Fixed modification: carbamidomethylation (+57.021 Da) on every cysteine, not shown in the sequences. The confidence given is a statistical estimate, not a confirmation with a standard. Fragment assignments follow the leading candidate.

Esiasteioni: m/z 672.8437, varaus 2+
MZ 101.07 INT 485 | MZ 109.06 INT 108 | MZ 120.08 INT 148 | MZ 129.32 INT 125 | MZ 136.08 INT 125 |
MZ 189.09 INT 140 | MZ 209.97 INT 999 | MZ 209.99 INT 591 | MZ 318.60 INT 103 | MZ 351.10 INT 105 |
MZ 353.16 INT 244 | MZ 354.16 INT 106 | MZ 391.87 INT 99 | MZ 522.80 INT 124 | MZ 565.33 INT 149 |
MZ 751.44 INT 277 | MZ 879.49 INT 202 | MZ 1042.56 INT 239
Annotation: y5 at 565.33; y7 at 751.44; y8 at 879.49; y9 at 1042.56; Q immonium at 101.07; F immonium at 120.08; Y immonium at 136.08
Suggested sequence: SSQYQSVSALFK, probable, 90%
Molecular formula: C60H93N15O20 | Share of listed intensity explained: 37% | Bond coverage: 4 of 11 | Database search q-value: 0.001 | Protein match: EGF-like domain-containing protein (DDB_G0289949, Q54GR7) | Protein positions: 785-796 | Protein's organism: Dictyostelium discoideum | Precursor neutral mass: 1343.673 Da | Order not shown by the fragments: S1-Q3, S6-V7, S8-K12

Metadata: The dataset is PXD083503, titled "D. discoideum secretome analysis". Species: Dictyostelium discoideum. The study asks which proteins starved Dictyostelium discoideum amoebae secrete, to list candidate bacteriolytic effectors acting against Pseudomonas aeruginosa. Secreted proteins from a cell-free supernatant of starved cells were identified by LC-MS/MS in a single run. Cells starved 6 h at 50 million cells/mL in phosphate buffer-sorbitol with CaCl2; supernatant cleared by successive centrifugations and 0.22 µm filtration; proteins identified by ESI-LC-MS/MS on a Q Exactive. Sample conditions: material: culture supernatant (secretome); treatment: starvation; time: 6 h; medium: phosphate buffer-sorbitol with 100 µM CaCl2. Peptides were generated by digestion with trypsin. Measured on Q Exactive.